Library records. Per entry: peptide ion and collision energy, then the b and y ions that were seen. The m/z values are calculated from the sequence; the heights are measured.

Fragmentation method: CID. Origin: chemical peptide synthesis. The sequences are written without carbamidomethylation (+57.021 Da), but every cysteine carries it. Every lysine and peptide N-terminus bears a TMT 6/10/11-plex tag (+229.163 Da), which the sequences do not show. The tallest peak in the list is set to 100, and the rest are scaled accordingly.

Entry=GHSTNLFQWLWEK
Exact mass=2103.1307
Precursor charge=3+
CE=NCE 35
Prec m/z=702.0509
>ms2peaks
363.690 = 4 [b5++], 376.276 = 30 [y1], 420.232 = 8 [b6++], 424.251 = 1 [b2], 493.766 = 6 [b7++], 495.784 = 2 [y5++], 505.318 = 33 [y2], 557.796 = 44 [b8++]
559.813 = 3 [y6++], 612.330 = 3 [b4], 633.348 = 4 [y7++], 650.835 = 100 [b9++], 689.890 = 3 [y8++], 691.398 = 57 [y3], 707.377 = 21 [b10++], 726.373 = 2 [b5]
746.911 = 2 [y9++], 800.417 = 35 [b11++], 804.482 = 18 [y4], 839.457 = 4 [b6], 840.951 = 2 [y11++], 864.938 = 39 [b12++], 986.526 = 7 [b7], 990.561 = 10 [y5]
1114.584 = 5 [b8], 1118.620 = 2 [y6], 1300.664 = 1 [b9]

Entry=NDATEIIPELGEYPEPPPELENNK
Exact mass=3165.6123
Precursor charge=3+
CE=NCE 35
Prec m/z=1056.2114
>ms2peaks
376.276 = 2 [y1], 490.319 = 1 [y2], 536.795 = 3 [y7++], 585.322 = 11 [y8++], 604.362 = 3 [y3], 633.848 = 100 [y9++], 698.370 = 1 [y10++], 733.404 = 3 [y4]
746.896 = 54 [y11++], 760.367 = 3 [b5], 828.428 = 26 [y12++], 846.488 = 3 [y5], 873.452 = 11 [b6], 892.949 = 2 [y13++], 921.460 = 7 [y14++], 978.002 = 4 [y15++]
986.536 = 69 [b7], 1072.584 = 5 [y7], 1083.588 = 1 [b8], 1091.049 = 35 [y17++], 1147.591 = 4 [y18++], 1169.636 = 3 [y8], 1212.631 = 3 [b9], 1266.689 = 22 [y9]
1268.655 = 3 [y20++], 1325.715 = 5 [b10], 1382.736 = 2 [b11], 1492.785 = 24 [y11], 1511.779 = 8 [b12], 1655.848 = 1 [y12], 1674.842 = 16 [b13], 1900.938 = 10 [b15]

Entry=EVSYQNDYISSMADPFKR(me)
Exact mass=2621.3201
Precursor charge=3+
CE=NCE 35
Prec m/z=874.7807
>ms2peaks
359.213 = 6 [b1], 395.760 = 100 [y4++], 453.274 = 2 [y5++], 458.281 = 9 [b2], 545.313 = 8 [b3], 546.393 = 4 [y2], 554.313 = 3 [y7++], 597.829 = 5 [y8++]
641.345 = 3 [y9++], 697.887 = 3 [y10++], 708.377 = 6 [b4], 779.418 = 32 [y11++], 790.514 = 31 [y4], 836.435 = 16 [b5], 893.953 = 21 [y13++], 905.541 = 5 [y5]
950.478 = 4 [b6], 957.983 = 6 [y14++], 976.578 = 10 [y6], 1039.514 = 7 [y15++], 1065.505 = 26 [b7], 1083.030 = 15 [y16++], 1107.618 = 4 [y7], 1132.565 = 15 [y17++]
1194.650 = 5 [y8], 1217.604 = 8 [b17++], 1228.568 = 11 [b8], 1281.682 = 10 [y9], 1341.652 = 7 [b9], 1394.766 = 1 [y10], 1428.684 = 2 [b10], 1557.830 = 2 [y11]
1672.857 = 1 [y12], 1832.821 = 29 [b14]

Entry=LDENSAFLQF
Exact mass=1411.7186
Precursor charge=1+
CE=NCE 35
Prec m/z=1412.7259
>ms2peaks
458.281 = 10 [b2], 587.324 = 5 [b3], 701.367 = 7 [b4], 788.399 = 11 [b5], 859.436 = 23 [b6], 1006.504 = 52 [b7], 1070.479 = 1 [y9], 1119.588 = 51 [b8]
1247.647 = 100 [b9]